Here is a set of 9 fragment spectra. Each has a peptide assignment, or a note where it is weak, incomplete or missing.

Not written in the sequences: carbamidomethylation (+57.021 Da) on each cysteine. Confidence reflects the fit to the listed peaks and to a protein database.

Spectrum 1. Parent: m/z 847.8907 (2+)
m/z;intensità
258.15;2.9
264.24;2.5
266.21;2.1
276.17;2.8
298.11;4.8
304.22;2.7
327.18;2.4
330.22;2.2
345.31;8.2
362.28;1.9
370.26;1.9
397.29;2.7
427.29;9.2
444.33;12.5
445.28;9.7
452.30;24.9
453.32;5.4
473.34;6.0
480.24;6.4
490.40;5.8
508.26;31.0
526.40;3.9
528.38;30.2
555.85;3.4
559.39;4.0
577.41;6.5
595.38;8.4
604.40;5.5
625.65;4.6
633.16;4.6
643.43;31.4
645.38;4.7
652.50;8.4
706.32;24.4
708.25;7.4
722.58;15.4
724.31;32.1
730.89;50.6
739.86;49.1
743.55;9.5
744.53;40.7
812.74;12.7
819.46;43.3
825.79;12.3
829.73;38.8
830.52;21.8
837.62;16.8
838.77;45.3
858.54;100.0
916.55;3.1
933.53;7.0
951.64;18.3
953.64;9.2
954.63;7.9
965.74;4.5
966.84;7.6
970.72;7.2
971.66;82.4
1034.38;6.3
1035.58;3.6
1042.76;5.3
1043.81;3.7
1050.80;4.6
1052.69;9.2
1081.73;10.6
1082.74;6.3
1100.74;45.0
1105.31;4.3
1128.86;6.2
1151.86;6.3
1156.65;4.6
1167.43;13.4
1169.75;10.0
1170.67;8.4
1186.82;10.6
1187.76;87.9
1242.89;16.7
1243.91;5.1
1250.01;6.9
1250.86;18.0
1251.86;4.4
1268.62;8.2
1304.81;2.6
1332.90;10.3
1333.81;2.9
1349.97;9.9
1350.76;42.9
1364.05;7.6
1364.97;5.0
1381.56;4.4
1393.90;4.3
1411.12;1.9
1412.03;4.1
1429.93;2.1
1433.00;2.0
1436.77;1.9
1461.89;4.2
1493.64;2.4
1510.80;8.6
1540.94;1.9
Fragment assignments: y3 +LER(+10) = 427.29, y4 +T = 528.38, y5 +D = 643.43, y6 +T = 744.53, y7 +N = 858.54, y8 +I = 971.66, y9 +E = 1100.74, y10 +S = 1187.76, y11 +Y = 1350.76, y12^2+ +Q = 739.86, b3 +SEQ = 345.31, b4 +Y = 508.26, b5 +S = 595.38, b6 +E = 724.31, b7 +I = 837.62, b8 +N = 951.64, b9 +T = 1052.69, b10 +D = 1167.43, b11 +T = 1268.62, b12 +L = 1381.56, b13 +E = 1510.80, y8-H2O = 953.64, y10-H2O = 1169.75, y12-NH3 = 1461.89, b3-H2O = 327.18, b4-H2O = 490.40, b5-H2O = 577.41, b6-H2O = 706.32, b7-H2O = 819.46, b8-H2O = 933.53, b13-NH3 = 1493.64, a4 = 480.24, precursor-H2O^2+ = 838.77, y10-H2O 13C = 1170.67
Suggested sequence: SEQYSEINTDTLER(+10) 99%
Theoretical neutral mass: 1693.7670 Da
Mass error: -0.1 ppm
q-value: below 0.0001
Protein match: Zinc and cobalt transport repressor protein (NWMN_2049, A0A0H3K9Q0)
Order not fixed by the main ion series: S1-E2

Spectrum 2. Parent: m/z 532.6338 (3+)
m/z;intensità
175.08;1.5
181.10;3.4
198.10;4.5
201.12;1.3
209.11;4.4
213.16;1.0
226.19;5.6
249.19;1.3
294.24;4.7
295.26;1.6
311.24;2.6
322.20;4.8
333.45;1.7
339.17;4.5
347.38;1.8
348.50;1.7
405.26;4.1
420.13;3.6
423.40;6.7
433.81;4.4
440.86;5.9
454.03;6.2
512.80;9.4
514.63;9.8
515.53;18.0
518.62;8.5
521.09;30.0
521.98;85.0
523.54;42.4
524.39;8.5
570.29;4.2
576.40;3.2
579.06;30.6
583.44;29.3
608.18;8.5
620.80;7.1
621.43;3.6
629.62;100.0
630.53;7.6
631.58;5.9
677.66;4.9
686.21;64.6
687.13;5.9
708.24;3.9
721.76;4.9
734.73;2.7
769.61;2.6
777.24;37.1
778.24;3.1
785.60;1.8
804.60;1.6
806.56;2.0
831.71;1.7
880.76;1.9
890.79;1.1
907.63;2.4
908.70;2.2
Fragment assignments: y9^2+ = 521.98, y10^2+ +N = 579.06, y11^2+ +T = 629.62, y12^2+ +I = 686.21, b2 +(+26)-QA = 226.19, b3 +I = 339.17, b8^2+ = 433.81, y9-H2O^2+ = 512.80, b3-NH3 = 322.20, a2 = 198.10, a3 = 311.24
Suggested sequence: (+26)-QAITNPNTVQSIKR 75%

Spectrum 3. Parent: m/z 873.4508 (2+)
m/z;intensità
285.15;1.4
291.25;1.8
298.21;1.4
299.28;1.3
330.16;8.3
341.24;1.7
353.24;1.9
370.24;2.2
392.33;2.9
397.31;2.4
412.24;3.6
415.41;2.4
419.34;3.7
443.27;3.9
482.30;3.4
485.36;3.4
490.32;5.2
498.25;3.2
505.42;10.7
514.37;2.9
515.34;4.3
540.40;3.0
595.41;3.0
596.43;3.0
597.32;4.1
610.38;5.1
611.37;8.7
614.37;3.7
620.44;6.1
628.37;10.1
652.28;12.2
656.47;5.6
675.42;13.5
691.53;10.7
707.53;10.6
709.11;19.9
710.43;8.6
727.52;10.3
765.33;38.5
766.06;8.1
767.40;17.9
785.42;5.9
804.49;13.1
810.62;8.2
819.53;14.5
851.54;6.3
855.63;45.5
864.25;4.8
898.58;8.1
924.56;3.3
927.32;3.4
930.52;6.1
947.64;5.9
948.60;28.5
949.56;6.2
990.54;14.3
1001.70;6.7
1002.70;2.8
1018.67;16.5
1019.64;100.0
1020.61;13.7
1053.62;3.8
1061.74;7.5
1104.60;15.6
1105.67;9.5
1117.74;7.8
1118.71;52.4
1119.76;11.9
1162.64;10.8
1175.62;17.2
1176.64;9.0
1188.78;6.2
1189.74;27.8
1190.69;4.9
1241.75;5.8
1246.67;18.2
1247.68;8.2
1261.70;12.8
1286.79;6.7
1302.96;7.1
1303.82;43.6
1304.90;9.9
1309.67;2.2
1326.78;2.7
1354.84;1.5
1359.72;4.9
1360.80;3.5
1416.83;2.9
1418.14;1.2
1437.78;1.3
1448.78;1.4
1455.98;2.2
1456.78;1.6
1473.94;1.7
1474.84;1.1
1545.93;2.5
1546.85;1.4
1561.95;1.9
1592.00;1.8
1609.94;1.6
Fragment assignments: y2 +IR(+10) = 298.21, y5 +NED = 656.47, y6 +E = 785.42, y7 +L = 898.58, y9 +TY = 1162.64, y10 +V = 1261.70, b5 = 485.36, b13 = 1448.78, y6-H2O = 767.40
Suggested sequence: VAQSVVTYLENEDIR(+10) 65%

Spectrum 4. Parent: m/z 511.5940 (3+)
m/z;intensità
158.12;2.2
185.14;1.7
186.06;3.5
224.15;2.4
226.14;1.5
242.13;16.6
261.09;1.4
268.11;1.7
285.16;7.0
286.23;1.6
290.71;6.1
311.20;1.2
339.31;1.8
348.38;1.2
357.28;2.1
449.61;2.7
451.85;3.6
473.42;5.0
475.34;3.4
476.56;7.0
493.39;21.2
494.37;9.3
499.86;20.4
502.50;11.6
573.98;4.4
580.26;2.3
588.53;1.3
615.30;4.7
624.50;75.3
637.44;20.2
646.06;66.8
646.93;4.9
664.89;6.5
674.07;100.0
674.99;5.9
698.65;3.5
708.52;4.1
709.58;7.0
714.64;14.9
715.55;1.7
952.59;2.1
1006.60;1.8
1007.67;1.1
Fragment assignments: no ion series assigned
Suggested sequence: none found

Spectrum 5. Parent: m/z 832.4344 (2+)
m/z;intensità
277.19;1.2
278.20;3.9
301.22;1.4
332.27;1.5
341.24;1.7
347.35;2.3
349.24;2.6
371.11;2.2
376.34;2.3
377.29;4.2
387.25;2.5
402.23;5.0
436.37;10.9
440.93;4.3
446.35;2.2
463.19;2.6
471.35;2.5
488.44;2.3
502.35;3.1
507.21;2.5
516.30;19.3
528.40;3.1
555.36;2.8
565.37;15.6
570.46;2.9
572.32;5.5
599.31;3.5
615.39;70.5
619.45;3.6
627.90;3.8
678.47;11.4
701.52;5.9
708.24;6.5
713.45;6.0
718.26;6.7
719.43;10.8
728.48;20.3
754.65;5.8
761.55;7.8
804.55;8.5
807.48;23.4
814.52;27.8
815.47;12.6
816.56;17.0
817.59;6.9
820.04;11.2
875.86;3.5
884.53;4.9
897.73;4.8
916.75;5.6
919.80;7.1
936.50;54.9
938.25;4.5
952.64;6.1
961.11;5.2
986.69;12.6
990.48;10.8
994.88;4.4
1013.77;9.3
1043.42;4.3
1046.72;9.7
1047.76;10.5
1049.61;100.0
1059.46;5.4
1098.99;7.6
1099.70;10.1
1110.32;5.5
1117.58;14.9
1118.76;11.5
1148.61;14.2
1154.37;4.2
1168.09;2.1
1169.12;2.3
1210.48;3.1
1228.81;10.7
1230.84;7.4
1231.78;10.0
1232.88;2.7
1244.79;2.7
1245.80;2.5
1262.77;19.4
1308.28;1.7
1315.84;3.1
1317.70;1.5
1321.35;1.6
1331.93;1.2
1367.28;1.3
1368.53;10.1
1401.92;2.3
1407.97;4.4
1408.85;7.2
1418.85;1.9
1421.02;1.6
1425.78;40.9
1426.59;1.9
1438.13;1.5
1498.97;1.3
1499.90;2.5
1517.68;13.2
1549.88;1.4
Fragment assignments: y2 +MK = 278.20, y3 +A = 349.24, y4 +S = 436.37, y5 +E = 565.37, y6 +I = 678.47, y7 +E = 807.48, y8 +E = 936.50, y9 +I = 1049.61, y10 +V = 1148.61, y11 +N = 1262.77, y12 +Y = 1425.78, y12^2+ = 713.45, b3 +(+26)-VIY = 402.23, b4 +N = 516.30, b5 +V = 615.39, b6 +I = 728.48, b8 +EE = 986.69, b9 +I = 1099.70, b10 +E = 1228.81, b11 +S = 1315.84, y3-NH3 = 332.27, y11-H2O = 1244.79, b13-H2O = 1499.90, a4 = 488.44, y11-H2O 13C = 1245.80, y12 13C = 1426.59
Suggested sequence: (+26)-VIYNVIEEIESAMK 90%
Theoretical neutral mass: 1662.8539 Da
Mass error: +0.2 ppm
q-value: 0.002
Protein match: Translation initiation factor IF-2 (infB, A6QGG8)
Order not fixed by the main ion series: V1-I2, M13-K14

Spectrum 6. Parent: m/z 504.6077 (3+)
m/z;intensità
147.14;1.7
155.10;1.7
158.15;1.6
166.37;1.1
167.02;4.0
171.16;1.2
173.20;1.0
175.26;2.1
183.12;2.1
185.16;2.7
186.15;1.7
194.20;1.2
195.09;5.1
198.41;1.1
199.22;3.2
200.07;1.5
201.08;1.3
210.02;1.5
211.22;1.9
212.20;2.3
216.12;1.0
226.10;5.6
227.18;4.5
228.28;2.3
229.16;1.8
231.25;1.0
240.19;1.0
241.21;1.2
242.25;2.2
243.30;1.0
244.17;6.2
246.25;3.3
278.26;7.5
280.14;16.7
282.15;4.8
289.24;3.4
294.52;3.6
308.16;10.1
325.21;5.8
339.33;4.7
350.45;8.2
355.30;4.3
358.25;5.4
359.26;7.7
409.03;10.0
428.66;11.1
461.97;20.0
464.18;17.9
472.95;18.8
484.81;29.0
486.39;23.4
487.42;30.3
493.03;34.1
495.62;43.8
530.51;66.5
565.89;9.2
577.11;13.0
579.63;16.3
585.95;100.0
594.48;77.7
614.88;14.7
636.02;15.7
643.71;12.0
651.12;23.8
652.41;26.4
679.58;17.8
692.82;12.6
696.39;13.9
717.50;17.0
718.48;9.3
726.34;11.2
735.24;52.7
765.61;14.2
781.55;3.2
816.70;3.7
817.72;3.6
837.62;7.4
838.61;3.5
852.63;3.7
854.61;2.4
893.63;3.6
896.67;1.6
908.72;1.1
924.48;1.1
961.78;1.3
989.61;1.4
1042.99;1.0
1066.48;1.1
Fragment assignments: y6 = 717.50, y6^2+ = 359.26, y7^2+ +V = 409.03, y8^2+ +Q = 472.95, y9^2+ +D = 530.51, y10^2+ +Q = 594.48, y11^2+ +L = 651.12, y12^2+ +G = 679.58, b2 +(+26)-QG = 212.20, b3 +L = 325.21, b6 +QDQ = 696.39, y6-H2O^2+ = 350.45, b2-NH3 = 195.09, b3-NH3 = 308.16, y6 13C = 718.48
Suggested sequence: (+26)-QGLQDQVEALKEK 85%
Theoretical neutral mass: 1510.7991 Da
Mass error: +1.4 ppm
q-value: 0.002
Protein match: Bifunctional protein FolD (folD, A6QFS2)
Order not fixed by the main ion series: E8-K13

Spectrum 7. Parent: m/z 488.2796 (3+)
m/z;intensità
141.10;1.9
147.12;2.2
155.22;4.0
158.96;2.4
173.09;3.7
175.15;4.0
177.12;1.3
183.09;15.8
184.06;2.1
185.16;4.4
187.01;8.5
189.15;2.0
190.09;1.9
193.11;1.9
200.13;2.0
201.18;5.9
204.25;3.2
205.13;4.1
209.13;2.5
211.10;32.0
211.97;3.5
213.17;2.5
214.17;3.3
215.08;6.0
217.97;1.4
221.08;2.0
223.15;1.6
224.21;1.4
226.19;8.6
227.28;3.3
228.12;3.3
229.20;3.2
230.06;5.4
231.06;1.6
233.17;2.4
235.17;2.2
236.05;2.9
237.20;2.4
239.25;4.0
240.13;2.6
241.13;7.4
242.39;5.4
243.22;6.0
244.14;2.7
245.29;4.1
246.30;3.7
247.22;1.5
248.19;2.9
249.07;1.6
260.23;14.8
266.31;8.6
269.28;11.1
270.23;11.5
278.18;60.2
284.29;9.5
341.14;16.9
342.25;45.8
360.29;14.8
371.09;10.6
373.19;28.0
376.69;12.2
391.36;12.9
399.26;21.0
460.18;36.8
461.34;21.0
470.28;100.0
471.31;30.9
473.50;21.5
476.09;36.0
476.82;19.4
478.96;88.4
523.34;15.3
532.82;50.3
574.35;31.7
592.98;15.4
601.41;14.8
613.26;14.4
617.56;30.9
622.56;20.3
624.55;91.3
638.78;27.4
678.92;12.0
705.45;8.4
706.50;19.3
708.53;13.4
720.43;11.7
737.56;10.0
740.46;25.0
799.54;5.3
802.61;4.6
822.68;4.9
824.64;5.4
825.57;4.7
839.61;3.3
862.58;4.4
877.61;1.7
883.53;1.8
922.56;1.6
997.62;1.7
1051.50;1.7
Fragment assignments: y1 +K(+8) = 155.22, y5 = 523.34, y6 +T = 624.55, y10^2+ = 532.82, y12^2+ +LV = 638.78, b2 +GE = 187.01, b4 +LV = 399.26, b7 +PDE = 740.46, b8 +V = 839.61, y7-NH3 = 706.50
Suggested sequence: GELVPDEVTVGIVK(+8) 95%
Theoretical neutral mass: 1461.8170 Da
Mass error: -0.0 ppm
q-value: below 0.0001
Protein match: Adenylate kinase (adk, P65201)
Order not fixed by the main ion series: G1-E2, L3-V4, P5-E7, V10-V13

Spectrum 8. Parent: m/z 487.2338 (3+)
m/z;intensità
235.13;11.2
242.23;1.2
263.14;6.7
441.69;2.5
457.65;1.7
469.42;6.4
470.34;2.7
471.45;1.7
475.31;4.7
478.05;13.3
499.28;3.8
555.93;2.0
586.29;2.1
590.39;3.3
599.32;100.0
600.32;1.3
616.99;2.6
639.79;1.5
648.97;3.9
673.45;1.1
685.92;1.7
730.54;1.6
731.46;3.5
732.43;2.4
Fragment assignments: y8^2+ = 441.69, y9^2+ +D = 499.28, y11^2+ +SI = 599.32, y12^2+ +V = 648.97, b2 +YV = 263.14, y11-H2O^2+ = 590.39, a2 = 235.13
Suggested sequence: YVSIDGGMSDHIR(+10) 90%
Theoretical neutral mass: 1458.6801 Da
Mass error: -0.3 ppm
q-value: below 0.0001
Protein match: Diaminopimelate decarboxylase (lysA, A0A0H3KCP4)
Order not fixed by the main ion series: S3-I4, G6-R13

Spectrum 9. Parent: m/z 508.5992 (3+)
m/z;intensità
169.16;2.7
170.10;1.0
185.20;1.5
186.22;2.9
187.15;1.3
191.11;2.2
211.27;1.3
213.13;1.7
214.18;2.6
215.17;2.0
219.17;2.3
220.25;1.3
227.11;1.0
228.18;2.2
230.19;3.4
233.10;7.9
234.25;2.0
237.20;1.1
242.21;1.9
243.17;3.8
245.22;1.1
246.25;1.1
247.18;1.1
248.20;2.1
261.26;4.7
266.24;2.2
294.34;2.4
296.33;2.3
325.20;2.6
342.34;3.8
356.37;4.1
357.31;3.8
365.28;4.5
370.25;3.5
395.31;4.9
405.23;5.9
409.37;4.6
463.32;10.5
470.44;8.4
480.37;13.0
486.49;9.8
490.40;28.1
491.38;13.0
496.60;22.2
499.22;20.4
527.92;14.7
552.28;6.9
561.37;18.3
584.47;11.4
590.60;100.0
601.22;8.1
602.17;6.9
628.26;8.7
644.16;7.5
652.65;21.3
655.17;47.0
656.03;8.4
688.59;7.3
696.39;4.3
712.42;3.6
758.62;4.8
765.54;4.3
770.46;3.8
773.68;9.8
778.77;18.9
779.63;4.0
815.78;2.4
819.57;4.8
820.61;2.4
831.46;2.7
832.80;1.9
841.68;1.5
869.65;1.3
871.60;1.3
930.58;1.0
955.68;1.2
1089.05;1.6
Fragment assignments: y6^2+ = 342.34, y8^2+ +IE = 463.32, y10^2+ +FQ = 601.22, b6 = 712.42, b9^2+ +ENV = 527.92, b10^2+ +I = 584.47, y4 or y12^3+ = 470.44
Suggested sequence: DHAFQIENVITAR(+10) 35%

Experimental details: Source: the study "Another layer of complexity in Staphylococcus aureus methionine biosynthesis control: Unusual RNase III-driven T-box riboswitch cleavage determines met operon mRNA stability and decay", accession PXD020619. Sample species: Staphylococcus aureus subsp. aureus str. Newman. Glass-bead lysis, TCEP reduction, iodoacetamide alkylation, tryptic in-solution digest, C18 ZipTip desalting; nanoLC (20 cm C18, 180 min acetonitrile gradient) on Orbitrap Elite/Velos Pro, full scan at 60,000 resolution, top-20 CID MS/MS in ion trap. The protease used was trypsin. Low-resolution MS/MS; allow 0.5 m/z on fragment masses.